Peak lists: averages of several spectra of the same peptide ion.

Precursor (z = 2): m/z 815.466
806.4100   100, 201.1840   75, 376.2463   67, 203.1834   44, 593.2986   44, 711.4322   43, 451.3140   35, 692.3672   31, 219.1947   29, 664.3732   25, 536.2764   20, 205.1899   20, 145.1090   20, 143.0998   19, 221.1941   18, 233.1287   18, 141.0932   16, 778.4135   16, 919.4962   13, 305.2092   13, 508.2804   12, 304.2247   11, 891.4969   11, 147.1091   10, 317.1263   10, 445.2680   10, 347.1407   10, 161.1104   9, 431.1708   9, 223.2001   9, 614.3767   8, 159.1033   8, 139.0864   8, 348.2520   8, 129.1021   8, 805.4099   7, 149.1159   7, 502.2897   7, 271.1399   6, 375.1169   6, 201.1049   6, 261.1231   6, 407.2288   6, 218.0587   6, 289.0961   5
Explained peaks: y1 +K[+304.2054] = 451.3140 | y2 +Y = 614.3767 | y3 +P = 711.4322 | b1 +[+304.2054]-A = 376.2463 | b2 +C[+57.0215] = 536.2764 | b3 +G = 593.2986 | b4 +V = 692.3672 | b5 +N = 806.4100 | b6 +I = 919.4962 | a1 = 348.2520 | a2 = 508.2804 | a4 = 664.3732 | a5 = 778.4135 | a6 = 891.4969 | internal C[+57.0215]G = 218.0587 | internal PY-CO = 233.1287 | internal PY = 261.1231 | internal GVN = 271.1399 | internal C[+57.0215]GV = 317.1263 | internal C[+57.0215]GVN = 431.1708 | cleaved tag = 305.2092
ID: [+304.2054]-AC[+57.0215]GVNIPYK[+304.2054]
Est. probability: 0.99
PTMs: an iTRAQ 8-plex tag on the N-terminus, carbamidomethylation on C2 and an iTRAQ 8-plex tag on K9
Molecular formula: C59[13C]14H120N18[15N]2O19S
Calculated mass: 1628.9170 Da
Intensity explained: 58%
Bond coverage: 8 of 8
Source protein: Non-specific lipid-transfer protein 1 (LTP1, Q42589)
Protein positions: 99-107
Taxon: Arabidopsis thaliana
Residues whose order the peaks leave open: none

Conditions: Origin (species): Arabidopsis thaliana. Tandem mass spectra were obtained by HCD.